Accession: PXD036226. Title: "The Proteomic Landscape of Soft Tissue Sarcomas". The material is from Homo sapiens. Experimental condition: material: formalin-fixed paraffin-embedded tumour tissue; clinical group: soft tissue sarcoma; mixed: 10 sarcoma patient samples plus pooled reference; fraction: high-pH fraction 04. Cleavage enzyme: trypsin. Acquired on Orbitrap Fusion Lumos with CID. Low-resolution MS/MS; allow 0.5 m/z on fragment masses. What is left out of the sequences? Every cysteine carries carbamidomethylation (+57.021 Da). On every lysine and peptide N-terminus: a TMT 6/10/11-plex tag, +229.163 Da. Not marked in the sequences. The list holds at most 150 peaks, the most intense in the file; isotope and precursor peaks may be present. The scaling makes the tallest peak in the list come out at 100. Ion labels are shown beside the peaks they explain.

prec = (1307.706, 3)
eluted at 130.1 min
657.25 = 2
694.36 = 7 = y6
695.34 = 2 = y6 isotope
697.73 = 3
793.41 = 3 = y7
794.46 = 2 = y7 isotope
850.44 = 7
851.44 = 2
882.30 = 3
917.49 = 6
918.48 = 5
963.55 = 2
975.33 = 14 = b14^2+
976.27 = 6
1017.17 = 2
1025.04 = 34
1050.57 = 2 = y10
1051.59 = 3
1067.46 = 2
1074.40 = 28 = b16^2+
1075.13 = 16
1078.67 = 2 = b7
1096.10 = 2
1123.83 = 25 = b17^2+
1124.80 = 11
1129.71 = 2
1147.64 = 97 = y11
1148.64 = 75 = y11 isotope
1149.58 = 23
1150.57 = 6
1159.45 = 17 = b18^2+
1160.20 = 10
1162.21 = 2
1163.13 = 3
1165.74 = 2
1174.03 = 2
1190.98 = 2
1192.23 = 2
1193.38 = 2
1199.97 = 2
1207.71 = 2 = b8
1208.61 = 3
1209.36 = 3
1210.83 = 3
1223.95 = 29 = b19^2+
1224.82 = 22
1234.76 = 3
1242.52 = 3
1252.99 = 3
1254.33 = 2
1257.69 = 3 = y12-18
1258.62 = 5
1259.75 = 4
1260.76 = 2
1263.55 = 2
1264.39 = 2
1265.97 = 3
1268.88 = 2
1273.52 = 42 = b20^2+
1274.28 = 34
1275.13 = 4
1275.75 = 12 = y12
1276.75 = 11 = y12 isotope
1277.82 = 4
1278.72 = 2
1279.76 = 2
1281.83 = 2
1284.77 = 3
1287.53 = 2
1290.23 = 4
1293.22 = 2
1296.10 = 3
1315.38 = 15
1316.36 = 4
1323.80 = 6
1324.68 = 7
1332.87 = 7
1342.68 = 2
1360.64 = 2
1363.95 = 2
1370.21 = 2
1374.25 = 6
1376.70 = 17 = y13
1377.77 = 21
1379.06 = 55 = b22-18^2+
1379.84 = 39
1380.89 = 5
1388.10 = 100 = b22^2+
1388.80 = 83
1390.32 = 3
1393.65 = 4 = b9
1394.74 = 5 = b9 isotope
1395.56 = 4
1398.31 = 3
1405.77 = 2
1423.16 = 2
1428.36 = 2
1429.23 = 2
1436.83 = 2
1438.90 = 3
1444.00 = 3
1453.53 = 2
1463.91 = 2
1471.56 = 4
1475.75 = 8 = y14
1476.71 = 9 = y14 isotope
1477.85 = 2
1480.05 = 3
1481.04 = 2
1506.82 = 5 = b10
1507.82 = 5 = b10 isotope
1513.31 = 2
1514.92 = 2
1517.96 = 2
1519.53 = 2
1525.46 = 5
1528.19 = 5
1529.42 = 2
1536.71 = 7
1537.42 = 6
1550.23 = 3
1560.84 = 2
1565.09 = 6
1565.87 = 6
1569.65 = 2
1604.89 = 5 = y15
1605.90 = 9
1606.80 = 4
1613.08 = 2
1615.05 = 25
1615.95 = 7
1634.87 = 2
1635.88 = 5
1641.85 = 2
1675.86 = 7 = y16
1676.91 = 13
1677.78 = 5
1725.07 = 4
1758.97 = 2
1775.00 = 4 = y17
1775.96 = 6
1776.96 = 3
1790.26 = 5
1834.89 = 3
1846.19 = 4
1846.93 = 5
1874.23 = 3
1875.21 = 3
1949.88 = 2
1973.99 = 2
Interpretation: LIHEQDLEWLQQADVVVAEVTQPSLGVGYELGR (confidence 99%)
Modifications: only the fixed ones; Explained intensity: 46%; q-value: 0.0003; Protein: 5-hydroxymethyl-dUMP N-hydrolase (DNPH1, O43598); Location: 75-107; Taxon: Homo sapiens; Observed mass: 3920.096 Da; Order not shown by the fragments: L1-L7, Q11-D14, S24-G26, G28-R33